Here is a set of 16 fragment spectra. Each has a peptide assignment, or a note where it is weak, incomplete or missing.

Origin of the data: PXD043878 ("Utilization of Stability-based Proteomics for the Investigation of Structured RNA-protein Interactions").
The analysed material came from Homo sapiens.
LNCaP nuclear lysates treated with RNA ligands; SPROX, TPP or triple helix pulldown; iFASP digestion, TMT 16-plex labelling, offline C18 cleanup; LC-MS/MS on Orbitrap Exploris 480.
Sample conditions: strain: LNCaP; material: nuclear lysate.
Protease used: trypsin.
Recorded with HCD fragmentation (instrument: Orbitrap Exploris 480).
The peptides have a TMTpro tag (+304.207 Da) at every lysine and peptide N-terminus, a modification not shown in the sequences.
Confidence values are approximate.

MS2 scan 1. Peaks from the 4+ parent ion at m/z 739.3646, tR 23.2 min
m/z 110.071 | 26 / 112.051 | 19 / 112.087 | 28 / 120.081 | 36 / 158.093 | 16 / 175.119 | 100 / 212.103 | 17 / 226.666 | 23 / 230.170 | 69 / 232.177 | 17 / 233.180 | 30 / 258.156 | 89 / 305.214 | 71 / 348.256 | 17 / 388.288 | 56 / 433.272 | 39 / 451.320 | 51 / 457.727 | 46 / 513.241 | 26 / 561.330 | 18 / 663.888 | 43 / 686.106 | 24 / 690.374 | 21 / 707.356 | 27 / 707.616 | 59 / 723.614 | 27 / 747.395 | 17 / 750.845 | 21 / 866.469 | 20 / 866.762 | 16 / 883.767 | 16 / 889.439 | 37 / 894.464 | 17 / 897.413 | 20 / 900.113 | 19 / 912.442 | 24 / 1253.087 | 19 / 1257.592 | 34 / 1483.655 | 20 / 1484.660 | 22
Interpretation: QQEGFKPNYM(+15.99)ENREQEM(+15.99)R (90%)
Formula: C112[13C]14H198N32[15N]4O41S2 | Theoretical neutral mass: 2953.4308 Da | Observed mass: 2953.429 Da
Annotation: 175.119: y1; 433.272: b1; 561.330: b2; 690.374: b3; 747.395: b4; 894.464: b5; 663.888: b6 2+; 158.093: y1-NH3; 258.156: y2-CH4SO; 1253.087: y17-NH3 2+; 866.469: a5; 112.087: imm. R-NH3; 120.081: imm. F; 305.214: intact tag

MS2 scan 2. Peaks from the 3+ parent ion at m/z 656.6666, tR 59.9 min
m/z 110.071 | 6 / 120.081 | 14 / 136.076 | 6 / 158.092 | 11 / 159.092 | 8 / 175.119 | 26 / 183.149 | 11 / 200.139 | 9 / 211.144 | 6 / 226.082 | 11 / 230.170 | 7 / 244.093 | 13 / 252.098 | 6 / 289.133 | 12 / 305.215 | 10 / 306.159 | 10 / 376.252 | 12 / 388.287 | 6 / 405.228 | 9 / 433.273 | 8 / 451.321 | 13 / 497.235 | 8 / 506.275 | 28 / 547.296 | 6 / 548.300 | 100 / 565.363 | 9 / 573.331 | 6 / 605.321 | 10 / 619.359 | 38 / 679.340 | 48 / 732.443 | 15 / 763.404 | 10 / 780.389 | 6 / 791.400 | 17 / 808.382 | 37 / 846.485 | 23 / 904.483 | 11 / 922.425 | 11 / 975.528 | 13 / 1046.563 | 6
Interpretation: AGDMENAENILTVMR (99%)
Formula: C75[13C]7H139N21[15N]2O28S2 | Theoretical neutral mass: 1966.9777 Da | Observed mass: 1966.978 Da
Annotation: 175.119: y1; 306.159: y2; 405.228: y3; 506.275: y4; 619.359: y5; 732.443: y6; 846.485: y7; 975.528: y8; 1046.563: y9; 376.252: b1; 433.273: b2; 548.300: b3; 679.340: b4; 808.382: b5; 922.425: b6; 158.092: y1-NH3; 289.133: y2-NH3; 780.389: a5; 226.082: int(EN-H2O); 244.093: int(EN); 305.215: intact tag

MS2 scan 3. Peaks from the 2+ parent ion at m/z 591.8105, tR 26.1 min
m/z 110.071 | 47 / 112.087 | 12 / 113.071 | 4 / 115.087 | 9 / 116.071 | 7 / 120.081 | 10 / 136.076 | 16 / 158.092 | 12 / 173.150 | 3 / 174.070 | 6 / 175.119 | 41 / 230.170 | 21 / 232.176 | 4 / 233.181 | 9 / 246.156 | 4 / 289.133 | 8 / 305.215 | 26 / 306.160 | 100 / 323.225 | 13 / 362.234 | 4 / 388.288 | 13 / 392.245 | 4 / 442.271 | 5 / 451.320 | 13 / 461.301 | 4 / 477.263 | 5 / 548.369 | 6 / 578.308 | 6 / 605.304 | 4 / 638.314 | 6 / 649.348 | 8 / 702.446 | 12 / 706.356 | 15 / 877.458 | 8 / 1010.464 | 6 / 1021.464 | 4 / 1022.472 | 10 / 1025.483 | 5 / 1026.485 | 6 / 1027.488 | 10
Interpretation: GDTALDMR (99%)
Formula: C42[13C]7H84N12[15N]2O17S | Theoretical neutral mass: 1181.6035 Da | Observed mass: 1181.606 Da
Annotation: 175.119: y1; 306.160: y2; 605.304: y5; 706.356: y6; 362.234: b1; 477.263: b2; 578.308: b3; 649.348: b4; 877.458: b6; 158.092: y1-NH3; 289.133: y2-NH3; 112.087: imm. R-NH3; 305.215: intact tag

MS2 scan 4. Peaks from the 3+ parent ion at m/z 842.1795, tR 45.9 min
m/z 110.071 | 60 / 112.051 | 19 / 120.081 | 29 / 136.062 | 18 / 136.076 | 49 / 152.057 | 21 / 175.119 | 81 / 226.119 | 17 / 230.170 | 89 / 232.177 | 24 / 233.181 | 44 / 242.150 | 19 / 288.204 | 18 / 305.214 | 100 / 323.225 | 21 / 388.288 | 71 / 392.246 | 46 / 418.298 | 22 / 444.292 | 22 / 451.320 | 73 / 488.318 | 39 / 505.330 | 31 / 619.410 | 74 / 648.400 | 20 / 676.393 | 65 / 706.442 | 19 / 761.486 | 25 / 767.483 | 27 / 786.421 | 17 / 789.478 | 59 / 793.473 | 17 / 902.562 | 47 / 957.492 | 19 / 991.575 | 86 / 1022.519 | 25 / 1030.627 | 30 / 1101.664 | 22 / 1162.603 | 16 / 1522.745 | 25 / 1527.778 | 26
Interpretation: SLGNILQAKPTSSPAK (99%)
Formula: C94[13C]21H197N23[15N]6O32 | Theoretical neutral mass: 2523.5206 Da | Observed mass: 2523.517 Da
Annotation: 451.320: y1; 619.410: y3; 706.442: y4; 793.473: y5; 991.575: y7; 392.246: b1; 505.330: b2; 676.393: b4; 789.478: b5; 902.562: b6; 1030.627: b7; 1101.664: b8; 767.483: b9 2+; 648.400: a4; 761.486: a5; 305.214: intact tag

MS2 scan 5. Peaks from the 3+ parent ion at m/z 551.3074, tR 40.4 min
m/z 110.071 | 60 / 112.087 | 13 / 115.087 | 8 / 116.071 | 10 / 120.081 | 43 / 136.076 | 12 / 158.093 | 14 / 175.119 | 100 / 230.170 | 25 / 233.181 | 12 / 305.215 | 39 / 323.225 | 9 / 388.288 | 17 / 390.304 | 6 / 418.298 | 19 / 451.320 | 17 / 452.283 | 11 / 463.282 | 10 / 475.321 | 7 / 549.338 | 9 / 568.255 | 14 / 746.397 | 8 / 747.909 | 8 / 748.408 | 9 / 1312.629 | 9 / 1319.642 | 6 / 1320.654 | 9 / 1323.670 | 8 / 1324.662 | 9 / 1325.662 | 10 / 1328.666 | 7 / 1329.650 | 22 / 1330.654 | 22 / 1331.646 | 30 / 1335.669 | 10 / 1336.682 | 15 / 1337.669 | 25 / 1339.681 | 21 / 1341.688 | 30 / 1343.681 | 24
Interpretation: FAKEFMDR (90%)
Formula: C63[13C]14H120N14[15N]4O19S | Theoretical neutral mass: 1650.9049 Da | Observed mass: 1650.900 Da
Annotation: 175.119: y1; 568.255: y4; 452.283: b1; 158.093: y1-NH3; 112.087: imm. R-NH3; 120.081: imm. F; 305.215: intact tag

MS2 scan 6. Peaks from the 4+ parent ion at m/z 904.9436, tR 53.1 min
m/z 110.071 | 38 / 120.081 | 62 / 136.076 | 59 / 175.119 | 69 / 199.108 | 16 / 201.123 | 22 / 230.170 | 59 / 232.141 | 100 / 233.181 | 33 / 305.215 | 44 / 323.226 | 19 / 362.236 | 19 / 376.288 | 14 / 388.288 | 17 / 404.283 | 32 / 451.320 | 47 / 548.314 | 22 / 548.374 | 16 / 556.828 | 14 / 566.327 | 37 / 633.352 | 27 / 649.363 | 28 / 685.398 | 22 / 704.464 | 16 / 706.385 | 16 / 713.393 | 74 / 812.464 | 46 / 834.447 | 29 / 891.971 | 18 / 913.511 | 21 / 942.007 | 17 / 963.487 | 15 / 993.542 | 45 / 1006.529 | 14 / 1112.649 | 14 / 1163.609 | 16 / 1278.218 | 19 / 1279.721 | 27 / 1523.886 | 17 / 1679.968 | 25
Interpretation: GWTGQESLSDSDPEM(+15.99)WELLQREKDR (90%)
Formula: C143[13C]14H244N38[15N]4O53S | Theoretical neutral mass: 3615.7761 Da | Observed mass: 3615.745 Da
Annotation: 175.119: y1; 362.236: b1; 548.314: b2; 649.363: b3; 706.385: b4; 834.447: b5; 963.487: b6; 1163.609: b8; 305.215: intact tag

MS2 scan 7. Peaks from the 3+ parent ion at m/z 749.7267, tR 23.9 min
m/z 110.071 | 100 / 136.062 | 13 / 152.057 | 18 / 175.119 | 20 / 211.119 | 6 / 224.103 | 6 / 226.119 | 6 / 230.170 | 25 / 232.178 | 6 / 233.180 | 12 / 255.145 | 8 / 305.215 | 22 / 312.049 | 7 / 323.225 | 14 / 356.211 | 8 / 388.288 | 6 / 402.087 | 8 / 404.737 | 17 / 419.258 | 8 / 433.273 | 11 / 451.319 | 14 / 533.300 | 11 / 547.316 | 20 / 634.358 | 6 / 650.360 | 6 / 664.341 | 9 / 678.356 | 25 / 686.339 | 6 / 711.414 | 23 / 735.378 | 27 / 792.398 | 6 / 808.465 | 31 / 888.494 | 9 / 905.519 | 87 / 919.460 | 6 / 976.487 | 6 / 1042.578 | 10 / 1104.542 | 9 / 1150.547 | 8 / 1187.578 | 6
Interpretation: QNMGPSGQTHPPPQTLPR (99%)
Formula: C90[13C]7H156N28[15N]2O29S | Theoretical neutral mass: 2246.1551 Da | Observed mass: 2246.158 Da
Annotation: 175.119: y1; 711.414: y6; 356.211: y6 2+; 808.465: y7; 404.737: y7 2+; 905.519: y8; 1042.578: y9; 433.273: b1; 547.316: b2; 678.356: b3; 735.378: b4; 919.460: b6; 976.487: b7; 1104.542: b8; 255.145: y2-NH3; 888.494: y8-NH3; 1187.578: b9-H2O; 650.360: a3; 226.119: int(PQ); 634.358: int(PPPQTL); 110.071: imm. H; 305.215: intact tag

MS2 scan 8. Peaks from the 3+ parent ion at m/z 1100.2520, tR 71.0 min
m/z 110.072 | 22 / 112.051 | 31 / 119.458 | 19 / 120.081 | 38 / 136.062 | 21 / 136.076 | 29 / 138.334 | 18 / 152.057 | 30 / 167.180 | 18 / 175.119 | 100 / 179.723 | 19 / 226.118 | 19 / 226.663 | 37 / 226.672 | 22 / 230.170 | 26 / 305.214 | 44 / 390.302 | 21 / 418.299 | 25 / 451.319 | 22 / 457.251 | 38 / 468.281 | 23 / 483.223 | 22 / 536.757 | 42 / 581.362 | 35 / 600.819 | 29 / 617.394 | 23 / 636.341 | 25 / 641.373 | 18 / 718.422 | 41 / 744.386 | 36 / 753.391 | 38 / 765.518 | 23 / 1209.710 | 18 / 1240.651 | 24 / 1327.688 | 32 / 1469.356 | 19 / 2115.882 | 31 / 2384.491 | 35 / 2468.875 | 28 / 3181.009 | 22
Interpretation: YIHPQQEAFSIQLISPVSWEAIPNAR (90%)
Formula: C146[13C]7H233N37[15N]2O42 | Theoretical neutral mass: 3297.7471 Da | Observed mass: 3297.734 Da
Annotation: 175.119: y1; 457.251: y4; 641.373: y6; 468.281: b1; 581.362: b2; 718.422: b3; 600.819: b7 2+; 636.341: b8 2+; 753.391: b10 2+; 744.386: b10-H2O 2+; 226.118: int(PQ); 483.223: int(PQQE); 110.072: imm. H; 120.081: imm. F; 136.076: imm. Y; 305.214: intact tag

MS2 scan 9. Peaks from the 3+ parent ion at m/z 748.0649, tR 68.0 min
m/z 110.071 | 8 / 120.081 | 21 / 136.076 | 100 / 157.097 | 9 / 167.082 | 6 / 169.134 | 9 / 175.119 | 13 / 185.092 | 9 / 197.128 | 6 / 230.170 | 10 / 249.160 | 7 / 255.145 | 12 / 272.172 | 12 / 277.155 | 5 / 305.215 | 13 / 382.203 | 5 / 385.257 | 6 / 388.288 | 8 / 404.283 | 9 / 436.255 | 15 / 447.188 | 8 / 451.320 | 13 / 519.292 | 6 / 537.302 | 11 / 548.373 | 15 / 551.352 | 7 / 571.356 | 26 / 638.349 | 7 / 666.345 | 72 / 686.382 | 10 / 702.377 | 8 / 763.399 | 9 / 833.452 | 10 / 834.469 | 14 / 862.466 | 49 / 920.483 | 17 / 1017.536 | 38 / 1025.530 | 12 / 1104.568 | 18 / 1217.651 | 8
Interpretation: MTEPVYLSPSFDSVLPR (99%)
Formula: C96[13C]7H161N21[15N]2O30S | Theoretical neutral mass: 2241.1676 Da | Observed mass: 2241.173 Da
Annotation: 175.119: y1; 272.172: y2; 385.257: y3; 571.356: y5; 686.382: y6; 833.452: y7; 920.483: y8; 1017.536: y9; 1104.568: y10; 1217.651: y11; 436.255: b1; 537.302: b2; 666.345: b3; 763.399: b4; 862.466: b5; 1025.530: b6; 255.145: y2-NH3; 519.292: b2-H2O; 638.349: a3; 834.469: a5; 157.097: int(SP-CO); 167.082: int(SP-H2O); 169.134: int(PV-CO); 185.092: int(SP); 197.128: int(PV); 249.160: int(YL-CO); 277.155: int(YL); 447.188: int(PSFD); 120.081: imm. F; 136.076: imm. Y; 305.215: intact tag

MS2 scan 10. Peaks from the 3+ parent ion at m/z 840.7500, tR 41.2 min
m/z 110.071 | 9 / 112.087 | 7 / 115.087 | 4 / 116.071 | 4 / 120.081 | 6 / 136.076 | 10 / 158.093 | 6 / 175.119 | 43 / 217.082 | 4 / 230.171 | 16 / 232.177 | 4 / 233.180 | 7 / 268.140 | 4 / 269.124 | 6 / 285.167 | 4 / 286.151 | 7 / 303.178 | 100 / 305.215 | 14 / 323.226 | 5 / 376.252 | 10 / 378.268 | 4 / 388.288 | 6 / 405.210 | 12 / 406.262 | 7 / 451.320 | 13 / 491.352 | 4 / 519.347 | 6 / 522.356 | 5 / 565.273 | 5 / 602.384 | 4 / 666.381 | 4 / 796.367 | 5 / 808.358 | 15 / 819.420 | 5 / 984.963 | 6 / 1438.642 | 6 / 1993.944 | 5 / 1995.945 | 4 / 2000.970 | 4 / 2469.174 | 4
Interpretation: TLM(+15.99)AQSIYGGRVDNEFDQR (90%)
Formula: C101[13C]7H171N29[15N]2O36S | Theoretical neutral mass: 2519.2399 Da | Observed mass: 2519.228 Da
Annotation: 175.119: y1; 303.178: y2; 565.273: y4; 808.358: y6; 406.262: b1; 519.347: b2; 666.381: b3; 158.093: y1-NH3; 285.167: y2-H2O; 286.151: y2-NH3; 1438.642: y12-NH3; 602.384: b3-CH4SO; 378.268: a1; 491.352: a2; 819.420: parent-CH4SO 3+; 112.087: imm. R-NH3; 120.081: imm. F; 136.076: imm. Y; 305.215: intact tag

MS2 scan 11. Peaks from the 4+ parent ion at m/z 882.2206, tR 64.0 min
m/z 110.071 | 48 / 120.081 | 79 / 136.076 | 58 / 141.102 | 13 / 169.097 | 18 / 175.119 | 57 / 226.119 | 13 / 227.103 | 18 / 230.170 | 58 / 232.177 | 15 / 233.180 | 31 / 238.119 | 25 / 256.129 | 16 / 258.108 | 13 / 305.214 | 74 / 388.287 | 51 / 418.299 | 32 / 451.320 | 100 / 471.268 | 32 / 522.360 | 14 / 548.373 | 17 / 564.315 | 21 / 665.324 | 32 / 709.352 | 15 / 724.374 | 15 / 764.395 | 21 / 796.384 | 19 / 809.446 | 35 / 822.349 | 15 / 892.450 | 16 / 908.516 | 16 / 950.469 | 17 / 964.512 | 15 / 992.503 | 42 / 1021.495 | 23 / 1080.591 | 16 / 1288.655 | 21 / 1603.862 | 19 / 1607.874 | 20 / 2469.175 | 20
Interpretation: GFTAAGVLAAHKIM(+15.99)ASSPDMDLATVSALR (55%)
Observed mass: 3524.853 Da
Annotation: 175.119: y1; 1288.655: y12; 809.446: b6; 908.516: b7; 110.071: imm. H; 120.081: imm. F; 305.214: intact tag

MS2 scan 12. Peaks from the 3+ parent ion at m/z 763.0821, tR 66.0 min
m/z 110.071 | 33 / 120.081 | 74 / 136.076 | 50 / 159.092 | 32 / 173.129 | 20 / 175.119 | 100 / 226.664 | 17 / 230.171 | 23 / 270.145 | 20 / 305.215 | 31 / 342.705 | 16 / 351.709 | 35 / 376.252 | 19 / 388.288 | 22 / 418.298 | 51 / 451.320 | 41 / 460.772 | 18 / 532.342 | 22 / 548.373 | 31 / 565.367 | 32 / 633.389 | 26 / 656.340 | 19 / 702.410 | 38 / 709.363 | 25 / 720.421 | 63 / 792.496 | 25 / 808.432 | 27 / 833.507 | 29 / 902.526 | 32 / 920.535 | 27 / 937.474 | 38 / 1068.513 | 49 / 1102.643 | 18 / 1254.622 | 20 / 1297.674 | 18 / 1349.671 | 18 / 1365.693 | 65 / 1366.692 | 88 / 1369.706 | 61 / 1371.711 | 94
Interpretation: LGGTSLSLSVMEVNSGIYR (99%)
Formula: C93[13C]7H168N24[15N]2O32S | Theoretical neutral mass: 2286.2214 Da | Observed mass: 2286.224 Da
Annotation: 175.119: y1; 709.363: y6; 808.432: y7; 937.474: y8; 1068.513: y9; 1254.622: y11; 418.298: b1; 532.342: b3; 633.389: b4; 720.421: b5; 833.507: b6; 920.535: b7; 702.410: b5-H2O; 902.526: b7-H2O; 1102.643: b9-H2O; 136.076: imm. Y; 305.215: intact tag

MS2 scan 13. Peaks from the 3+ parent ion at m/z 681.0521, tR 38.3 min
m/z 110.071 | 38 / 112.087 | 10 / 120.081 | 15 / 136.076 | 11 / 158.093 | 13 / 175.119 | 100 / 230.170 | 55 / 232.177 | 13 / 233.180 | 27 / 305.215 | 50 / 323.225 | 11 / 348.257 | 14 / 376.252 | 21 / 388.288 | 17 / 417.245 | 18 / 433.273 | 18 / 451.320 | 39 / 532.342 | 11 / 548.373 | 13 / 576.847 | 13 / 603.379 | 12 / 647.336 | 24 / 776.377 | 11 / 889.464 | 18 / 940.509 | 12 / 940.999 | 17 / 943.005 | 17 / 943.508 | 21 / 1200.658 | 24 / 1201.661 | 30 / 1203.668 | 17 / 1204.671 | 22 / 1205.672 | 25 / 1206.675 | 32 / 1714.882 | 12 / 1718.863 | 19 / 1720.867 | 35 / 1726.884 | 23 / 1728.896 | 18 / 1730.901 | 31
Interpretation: ASKQELETELER (99%)
Formula: C75[13C]14H151N19[15N]4O30 | Theoretical neutral mass: 2040.1348 Da | Observed mass: 2040.134 Da
Annotation: 175.119: y1; 417.245: y3; 647.336: y5; 776.377: y6; 889.464: y7; 376.252: b1; 576.847: b5 2+; 158.093: y1-NH3; 348.257: a1; 112.087: imm. R-NH3; 305.215: intact tag

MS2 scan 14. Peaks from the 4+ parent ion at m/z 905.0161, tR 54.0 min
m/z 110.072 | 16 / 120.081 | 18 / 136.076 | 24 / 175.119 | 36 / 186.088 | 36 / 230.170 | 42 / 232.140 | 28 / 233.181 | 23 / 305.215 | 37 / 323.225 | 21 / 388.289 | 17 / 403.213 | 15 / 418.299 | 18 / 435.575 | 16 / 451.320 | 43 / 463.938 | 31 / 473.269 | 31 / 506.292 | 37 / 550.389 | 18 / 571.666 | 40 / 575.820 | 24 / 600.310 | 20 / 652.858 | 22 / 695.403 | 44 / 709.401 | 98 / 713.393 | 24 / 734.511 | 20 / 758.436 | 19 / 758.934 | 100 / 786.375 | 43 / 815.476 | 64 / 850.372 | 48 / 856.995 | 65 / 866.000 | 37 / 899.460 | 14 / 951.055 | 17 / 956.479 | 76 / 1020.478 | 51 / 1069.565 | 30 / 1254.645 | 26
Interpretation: IKSTM(+15.99)MTQEQIQKEYDALVK (55%); IKSTMM(+15.99)TQEQIQKEYDALVK (35%)
Localization is not certain.
Observed mass: 3616.035 Da
Annotation (best match): 451.320: y1; 550.389: y2; 734.511: y4; 418.299: b1; 709.401: b7 2+; 136.076: imm. Y; 305.215: intact tag

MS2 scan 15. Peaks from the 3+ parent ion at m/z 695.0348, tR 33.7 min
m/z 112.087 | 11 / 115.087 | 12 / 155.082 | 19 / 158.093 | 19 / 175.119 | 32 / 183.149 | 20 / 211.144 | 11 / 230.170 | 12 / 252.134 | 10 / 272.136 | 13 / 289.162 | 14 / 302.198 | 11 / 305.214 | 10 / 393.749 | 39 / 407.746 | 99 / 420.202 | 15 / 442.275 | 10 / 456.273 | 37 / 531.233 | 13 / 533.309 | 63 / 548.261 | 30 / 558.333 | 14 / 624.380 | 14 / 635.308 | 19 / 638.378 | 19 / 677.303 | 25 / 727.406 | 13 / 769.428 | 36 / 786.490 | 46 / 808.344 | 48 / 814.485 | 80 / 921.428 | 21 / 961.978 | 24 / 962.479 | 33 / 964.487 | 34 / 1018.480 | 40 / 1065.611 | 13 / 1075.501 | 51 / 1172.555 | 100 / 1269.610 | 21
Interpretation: CAELQGYCPVTYK (40%)
Observed mass: 2082.083 Da
Annotation: 814.485: y4; 407.746: y4 2+; 456.273: y5 2+

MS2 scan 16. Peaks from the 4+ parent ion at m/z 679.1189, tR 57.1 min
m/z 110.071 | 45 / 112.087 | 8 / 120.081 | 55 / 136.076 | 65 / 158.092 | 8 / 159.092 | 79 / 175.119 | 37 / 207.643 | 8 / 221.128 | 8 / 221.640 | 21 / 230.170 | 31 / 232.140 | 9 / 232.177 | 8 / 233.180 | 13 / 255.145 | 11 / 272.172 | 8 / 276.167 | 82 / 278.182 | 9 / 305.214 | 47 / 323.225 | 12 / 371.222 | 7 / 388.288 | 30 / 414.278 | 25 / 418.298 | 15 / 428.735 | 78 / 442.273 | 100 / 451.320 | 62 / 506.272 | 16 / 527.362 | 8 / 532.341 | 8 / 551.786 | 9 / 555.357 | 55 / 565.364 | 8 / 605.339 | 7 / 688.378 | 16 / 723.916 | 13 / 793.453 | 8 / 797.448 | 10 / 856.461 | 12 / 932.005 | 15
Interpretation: HLWDYTFGPEKLNIDTR (99%)
Formula: C113[13C]14H191N27[15N]4O34 | Theoretical neutral mass: 2712.4521 Da | Observed mass: 2712.446 Da
Annotation: 175.119: y1; 276.167: y2; 723.916: y10 2+; 797.448: y11 2+; 442.273: b1; 221.640: b1 2+; 555.357: b2; 278.182: b2 2+; 371.222: b3 2+; 856.461: b4; 428.735: b4 2+; 158.092: y1-NH3; 551.786: b6-H2O 2+; 414.278: a1; 527.362: a2; 110.071: imm. H; 112.087: imm. R-NH3; 120.081: imm. F; 136.076: imm. Y; 159.092: imm. W; 305.214: intact tag